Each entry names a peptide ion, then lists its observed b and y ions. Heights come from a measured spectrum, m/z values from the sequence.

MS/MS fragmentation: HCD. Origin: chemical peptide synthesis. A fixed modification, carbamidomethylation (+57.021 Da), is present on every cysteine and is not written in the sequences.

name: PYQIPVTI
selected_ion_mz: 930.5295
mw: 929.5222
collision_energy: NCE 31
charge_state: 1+
mz: [233.150,261.123,389.182,429.271,502.266,542.355,599.319,698.387,799.435]
rel: [6.0,15.0,100.0,16.0,16.0,3.0,2.0,2.0,1.0]
assignment: ["y2","b2","b3","y4","b4","y5","b5","b6","b7"]

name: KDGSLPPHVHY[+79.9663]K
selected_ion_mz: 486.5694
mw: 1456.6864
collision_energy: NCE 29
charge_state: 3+
mz: [147.113,244.129,299.663,382.168,390.142,416.719,430.694,479.221,501.267,527.201,535.763,607.790,626.270,656.298,665.303,763.329,860.381,957.434]
rel: [19.0,5.0,4.0,7.0,21.0,21.0,6.0,100.0,34.0,42.0,4.0,28.0,43.0,6.0,56.0,25.0,35.0,51.0]
assignment: ["y1","b2","b6(2+)","y5(2+)","y2","b8(2+)","y6(2+)","y7(2+)","b5","y3","y8(2+)","y10(2+)","y4","b11(2+)","y11(2+)","y5","y6","y7"]

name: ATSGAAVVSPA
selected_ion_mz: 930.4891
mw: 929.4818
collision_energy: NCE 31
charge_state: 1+
mz: [173.092,187.108,274.140,317.146,388.183,459.220,558.288,657.357,744.389]
rel: [3.0,29.0,19.0,8.0,33.0,77.0,100.0,23.0,15.0]
assignment: ["b2","y2","y3","b4","b5","b6","b7","b8","b9"]

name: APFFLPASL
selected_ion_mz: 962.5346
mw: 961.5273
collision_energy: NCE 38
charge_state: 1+
mz: [132.102,169.097,219.134,290.171,316.166,387.224,463.234,500.308,576.318]
rel: [3.0,100.0,17.0,5.0,95.0,28.0,42.0,3.0,4.0]
assignment: ["y1","b2","y2","y3","b3","y4","b4","y5","b5"]

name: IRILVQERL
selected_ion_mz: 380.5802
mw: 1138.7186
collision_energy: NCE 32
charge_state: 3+
mz: [132.102,270.192,288.203,383.277,417.246,496.361,513.825,545.304,595.429,644.373]
rel: [17.0,53.0,14.0,56.0,36.0,100.0,52.0,89.0,15.0,15.0]
assignment: ["y1","b2","y2","b3","y3","b4","y8(2+)","y4","b5","y5"]

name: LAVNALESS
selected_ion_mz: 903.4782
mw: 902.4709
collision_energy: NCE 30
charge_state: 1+
mz: [185.128,193.082,284.197,322.124,398.240,435.209,469.277,506.246,582.361,711.404,798.436]
rel: [49.0,9.0,23.0,6.0,34.0,6.0,100.0,7.0,25.0,13.0,6.0]
assignment: ["b2","y2","b3","y3","b4","y4","b5","y5","b6","b7","b8"]

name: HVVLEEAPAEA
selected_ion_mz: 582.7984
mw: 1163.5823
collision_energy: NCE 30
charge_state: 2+
mz: [219.098,237.135,290.135,336.203,387.187,389.708,438.235,449.287,578.330,707.372,778.409,946.499]
rel: [9.0,9.0,4.0,9.0,43.0,13.0,7.0,10.0,10.0,31.0,100.0,25.0]
assignment: ["y2","b2","y3","b3","y4","b7(2+)","b8(2+)","b4","b5","b6","b7","b9"]

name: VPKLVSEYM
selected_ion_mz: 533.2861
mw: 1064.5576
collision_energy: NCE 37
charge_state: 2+
mz: [150.058,197.128,313.122,325.223,438.307,483.752,537.376,624.408,753.451,869.444,916.514,966.496]
rel: [100.0,9.0,47.0,14.0,40.0,2.0,15.0,6.0,47.0,7.0,12.0,12.0]
assignment: ["y1","b2","y2","b3","b4","y8(2+)","b5","b6","b7","y7","b8","y8"]

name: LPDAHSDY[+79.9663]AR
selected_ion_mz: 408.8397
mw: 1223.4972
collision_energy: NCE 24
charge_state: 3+
mz: [346.126,414.655,450.174,489.186,507.687,556.214,604.213,691.245,828.304]
rel: [1.0,5.0,10.0,2.0,15.0,100.0,2.0,8.0,2.0]
assignment: ["y5(2+)","y6(2+)","y7(2+)","y3","y8(2+)","y9(2+)","y4","y5","y6"]

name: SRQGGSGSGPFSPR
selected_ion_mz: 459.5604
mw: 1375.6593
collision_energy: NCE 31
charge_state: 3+
mz: [175.119,215.114,244.140,253.640,272.172,287.141,302.166,330.677,359.204,372.199,387.678,429.220,436.204,486.242,506.272,573.274,603.325,630.295,660.346,717.327,747.378,774.349,804.400]
rel: [12.0,2.0,6.0,2.0,22.0,1.0,94.0,13.0,58.0,3.0,3.0,5.0,1.0,12.0,100.0,17.0,93.0,30.0,42.0,22.0,15.0,48.0,5.0]
assignment: ["y1","b4(2+)","b2","y4(2+)","y2","b6(2+)","y5(2+)","y6(2+)","y3","b3","b9(2+)","b4","b10(2+)","b5","y4","b6","y5","b7","y6","b8","y7","b9","y8"]

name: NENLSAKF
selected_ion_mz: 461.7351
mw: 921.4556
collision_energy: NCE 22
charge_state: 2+
mz: [166.086,244.093,294.181,358.136,365.218,379.196,404.714,452.250,471.220,558.252,565.334,629.289,679.377,757.384,808.420]
rel: [36.0,64.0,19.0,19.0,14.0,7.0,6.0,57.0,17.0,5.0,27.0,8.0,100.0,10.0,12.0]
assignment: ["y1","b2","y2","b3","y3","b7(2+)","y7(2+)","y4","b4","b5","y5","b6","y6","b7","y7"]

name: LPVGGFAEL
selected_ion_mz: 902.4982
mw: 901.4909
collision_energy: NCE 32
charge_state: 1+
mz: [211.144,310.213,332.182,367.234,424.255,479.250,571.324,593.293,642.361,771.404,789.414]
rel: [83.0,22.0,13.0,47.0,44.0,10.0,88.0,14.0,66.0,96.0,100.0]
assignment: ["b2","b3","y3","b4","b5","y4","b6","y6","b7","b8","y8"]

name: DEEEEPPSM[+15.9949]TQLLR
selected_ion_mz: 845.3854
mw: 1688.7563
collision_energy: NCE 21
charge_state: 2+
mz: [175.119,245.077,288.203,374.119,401.287,503.162,529.346,529.787,594.308,630.393,632.205,658.829,723.351,729.257,777.429,961.514,1058.566,1060.378,1187.609,1316.651,1402.568,1515.652]
rel: [3.0,6.0,2.0,9.0,2.0,15.0,1.0,100.0,3.0,2.0,29.0,2.0,4.0,2.0,1.0,8.0,86.0,1.0,8.0,3.0,1.0,2.0]
assignment: ["y1","b2","y2","b3","y3","b4","y4","y9(2+)","y10(2+)","y5","b5","y11(2+)","y12(2+)","b6","y6","y8","y9","b9","y10","y11","b12","b13"]